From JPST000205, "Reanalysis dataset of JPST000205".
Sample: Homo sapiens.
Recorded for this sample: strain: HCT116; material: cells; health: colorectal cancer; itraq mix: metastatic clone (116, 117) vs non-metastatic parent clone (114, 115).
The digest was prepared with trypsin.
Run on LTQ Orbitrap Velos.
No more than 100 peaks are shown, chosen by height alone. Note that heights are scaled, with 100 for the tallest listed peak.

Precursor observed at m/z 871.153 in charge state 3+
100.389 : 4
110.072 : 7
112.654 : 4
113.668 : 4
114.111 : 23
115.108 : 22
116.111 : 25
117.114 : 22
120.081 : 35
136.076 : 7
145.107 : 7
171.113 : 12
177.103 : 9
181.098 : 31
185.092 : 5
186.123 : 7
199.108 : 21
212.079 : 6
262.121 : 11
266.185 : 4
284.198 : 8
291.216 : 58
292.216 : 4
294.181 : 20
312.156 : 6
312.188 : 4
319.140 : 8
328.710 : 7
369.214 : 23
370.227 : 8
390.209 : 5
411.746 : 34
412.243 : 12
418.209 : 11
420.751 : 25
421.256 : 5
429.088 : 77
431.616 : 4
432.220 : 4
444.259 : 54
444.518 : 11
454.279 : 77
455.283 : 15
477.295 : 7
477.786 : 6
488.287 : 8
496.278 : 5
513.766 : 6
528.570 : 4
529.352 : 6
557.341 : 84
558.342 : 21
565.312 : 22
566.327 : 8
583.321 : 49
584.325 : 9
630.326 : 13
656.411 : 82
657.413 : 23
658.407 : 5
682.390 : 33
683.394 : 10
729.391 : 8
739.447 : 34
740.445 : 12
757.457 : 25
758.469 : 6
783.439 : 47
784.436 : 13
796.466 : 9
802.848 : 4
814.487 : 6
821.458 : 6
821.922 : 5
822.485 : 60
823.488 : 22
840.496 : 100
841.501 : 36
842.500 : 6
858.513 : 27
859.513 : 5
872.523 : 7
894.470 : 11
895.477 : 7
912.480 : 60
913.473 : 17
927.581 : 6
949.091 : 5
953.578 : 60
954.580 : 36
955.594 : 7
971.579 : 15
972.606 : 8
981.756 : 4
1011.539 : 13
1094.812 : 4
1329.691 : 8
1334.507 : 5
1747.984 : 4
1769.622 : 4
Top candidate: (+144.10)-LGEIVTTIPTIGFNVETVEYK(+144.10), high
Elemental formula: C115[13C]6H195N25[15N]2O36
Share of listed intensity explained: 70%
Cleavages seen: 13 of 20
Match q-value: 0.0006
Annotation: 840.496 b7-H2O; 557.341 b4; 656.411 b5; 454.279 y2; 912.480 y6; 953.578 b8-H2O; 291.216 y1; 444.259 b3; 583.321 y3; 783.439 y5; 954.580 b8-H2O+i; 841.501 b7-H2O+i; 120.081 imm(F); 739.447 b6-H2O; 682.390 y4; 181.098 int. PT-H2O; 858.513 b7; 116.111 tag reporter; 757.457 b6; 114.111 tag reporter; 369.214 int. PTIG; 657.413 b5+i; 115.108 tag reporter; 565.312 y3-H2O; 117.114 tag reporter; 558.342 b4+i; 199.108 int. PT; 455.283 y2+i; 784.436 y5+i; 630.326 int. PTIGFN; 1011.539 y7; 171.113 int. IG; 740.445 b6-H2O+i; 894.470 y6-H2O; 262.121 int. FN; 418.209 int. GFNV; 683.394 y4+i; 584.325 y3+i; 1329.691 y10; 319.140 int. GFN; 895.477 y6-H2O+i; 136.076 imm(Y); 842.500 b7-H2O+2i; 859.513 b7+i; 292.216 y1+i